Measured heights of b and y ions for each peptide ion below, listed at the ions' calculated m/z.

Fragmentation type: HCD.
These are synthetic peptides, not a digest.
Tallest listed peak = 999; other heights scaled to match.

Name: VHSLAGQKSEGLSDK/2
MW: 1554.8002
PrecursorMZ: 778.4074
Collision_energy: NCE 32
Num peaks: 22
147.113 83 y_1
237.135 999 b_2
262.140 42 y_2
324.167 312 b_3
349.172 187 y_3
437.251 42 b_4
508.288 208 b_5
519.277 125 y_5
560.286 42 y_11 2+
565.309 21 b_6
648.320 42 y_6
660.344 375 y_13 2+
693.368 21 b_7
705.355 125 b_14 2+
728.873 479 y_14 2+
735.352 208 y_7
863.447 146 y_8
1048.527 375 y_10
1094.559 42 b_11
1119.564 354 y_11
1232.648 250 y_12
1319.680 666 y_13

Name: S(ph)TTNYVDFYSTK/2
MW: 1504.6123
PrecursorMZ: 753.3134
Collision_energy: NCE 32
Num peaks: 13
147.113 240 y_1
248.160 320 y_2
269.053 80 b_2
335.193 589 y_3
370.101 20 b_3
498.256 320 y_4
645.324 559 y_5
647.207 50 b_5
760.351 939 y_6
859.420 999 y_7
1022.483 629 y_8
1136.526 280 y_9
1237.573 70 y_10

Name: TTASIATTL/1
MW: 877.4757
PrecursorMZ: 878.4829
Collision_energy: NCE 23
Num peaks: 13
203.103 48 b_2
233.150 63 y_2
274.140 63 b_3
334.197 79 y_3
361.172 270 b_4
405.234 143 y_4
474.256 682 b_5
518.318 254 y_5
545.293 999 b_6
605.350 190 y_6
646.341 682 b_7
676.388 143 y_7
747.388 523 b_8

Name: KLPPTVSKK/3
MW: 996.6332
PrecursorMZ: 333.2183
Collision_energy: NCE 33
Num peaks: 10
147.113 615 y_1
242.186 231 b_2
275.208 461 y_2
330.208 77 y_6 2+
339.239 461 b_3
362.240 999 y_3
378.734 192 y_7 2+
461.308 576 y_4
562.356 346 y_5
659.409 423 y_6

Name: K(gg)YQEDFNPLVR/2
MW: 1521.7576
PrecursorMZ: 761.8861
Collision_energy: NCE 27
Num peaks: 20
175.119 200 y_1
274.187 80 y_2
373.221 20 y_6 2+
387.271 30 y_3
406.208 340 b_2
484.324 390 y_4
534.267 270 b_3
598.367 170 y_5
640.817 30 y_10 2+
663.310 90 b_4
745.436 250 y_6
778.337 100 b_5
860.462 350 y_7
925.405 70 b_6
989.505 539 y_8
1039.448 150 b_7
1117.564 999 y_9
1249.585 20 b_9
1280.627 260 y_10
1348.653 80 b_10

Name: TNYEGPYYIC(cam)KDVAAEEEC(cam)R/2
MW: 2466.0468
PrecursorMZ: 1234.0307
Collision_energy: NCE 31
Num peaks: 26
175.119 149 y_1
216.098 482 b_2
335.150 356 y_2
379.161 264 b_3
464.192 253 y_3
508.204 69 b_4
565.225 57 b_5
593.235 413 y_4
722.277 356 y_5
793.315 436 y_6
821.864 115 y_13 2+
864.352 655 y_7
903.395 69 y_14 2+
951.922 528 y_15 2+
963.420 586 y_8
980.432 999 y_16 2+
988.405 57 b_8
1044.954 253 y_17 2+
1078.447 574 y_9
1101.489 138 b_9
1126.485 241 y_18 2+
1183.507 57 y_19 2+
1206.542 253 y_10
1366.573 781 y_11
1479.657 413 y_12
1642.720 126 y_13

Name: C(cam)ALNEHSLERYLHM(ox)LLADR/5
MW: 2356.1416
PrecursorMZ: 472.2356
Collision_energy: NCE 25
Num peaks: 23
175.119 191 y_1
232.075 168 b_2
290.146 90 y_2
345.159 45 b_3
361.183 999 y_3
363.155 67 b_6 2+
367.697 191 y_6 2+
435.236 45 y_10 3+
474.267 943 y_4
496.242 34 b_12 3+
541.928 595 b_13 3+
544.956 393 y_13 3+
587.351 314 y_5
588.245 34 b_5
590.642 247 y_14 3+
590.940 528 b_14 3+
628.635 236 b_15 3+
633.656 135 y_15 3+
671.671 337 y_16 3+
687.317 45 b_11 2+
734.387 67 y_6
743.859 258 b_12 2+
812.388 79 b_13 2+